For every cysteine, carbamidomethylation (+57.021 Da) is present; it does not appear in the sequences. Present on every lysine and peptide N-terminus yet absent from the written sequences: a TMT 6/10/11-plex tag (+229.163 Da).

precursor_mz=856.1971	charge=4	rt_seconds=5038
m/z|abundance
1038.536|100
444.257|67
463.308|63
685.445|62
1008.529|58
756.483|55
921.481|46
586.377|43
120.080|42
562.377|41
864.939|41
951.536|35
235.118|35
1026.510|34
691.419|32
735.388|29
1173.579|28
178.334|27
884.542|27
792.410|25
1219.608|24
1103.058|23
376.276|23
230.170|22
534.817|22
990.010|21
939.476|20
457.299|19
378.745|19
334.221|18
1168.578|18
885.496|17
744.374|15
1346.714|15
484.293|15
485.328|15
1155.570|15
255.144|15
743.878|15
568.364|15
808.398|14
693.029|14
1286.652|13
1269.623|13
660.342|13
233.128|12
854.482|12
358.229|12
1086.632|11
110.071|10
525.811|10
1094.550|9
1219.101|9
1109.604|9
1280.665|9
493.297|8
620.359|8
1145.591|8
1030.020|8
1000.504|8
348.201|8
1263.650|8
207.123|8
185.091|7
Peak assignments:
110.071  imm H
207.123  PH-CO internal
230.170  whole tag
235.118  PH internal
255.144  y2-NH3+
348.201  PHL internal
444.257  y4+
485.328  b3+
568.364  b4-H2O+
586.377  b4+
660.342  y17+++
685.445  b5+
743.878  y13++
744.374  y13++ iso1
756.483  b6+
808.398  y14++
864.939  y15++
884.542  b7+
921.481  y16++
990.010  y17++
1000.504  y9+
1030.020  y18-NH3++
1038.536  y18++
1086.632  b9+
1094.550  y19-NH3++
1103.058  y19++
1168.578  y20++
1219.101  y21++
1219.608  y21++ iso1
1269.623  y22++
1346.714  b11+
Top hit: VGVTVAQTTMEPHLLEACVRDVLNDTAPR [confident, 99%]
Molecular formula: C143[13C]4H246N41[15N]O47S2
Calculated mass: 3420.7696 Da
Backbone bonds with an ion: 16 of 28
Species: Homo sapiens
Neutral mass: 3420.759 Da
Order not shown by the fragments: V1-V3, A17-R20, D21-D25, T26-R29

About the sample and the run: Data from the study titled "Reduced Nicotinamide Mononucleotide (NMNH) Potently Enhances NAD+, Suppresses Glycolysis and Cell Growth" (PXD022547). The sample originates from Homo sapiens. Recorded for this sample: material: cultured cells. Proteins were subjected to digestion with trypsin. Spectra were recorded on Orbitrap Fusion Lumos using HCD fragmentation.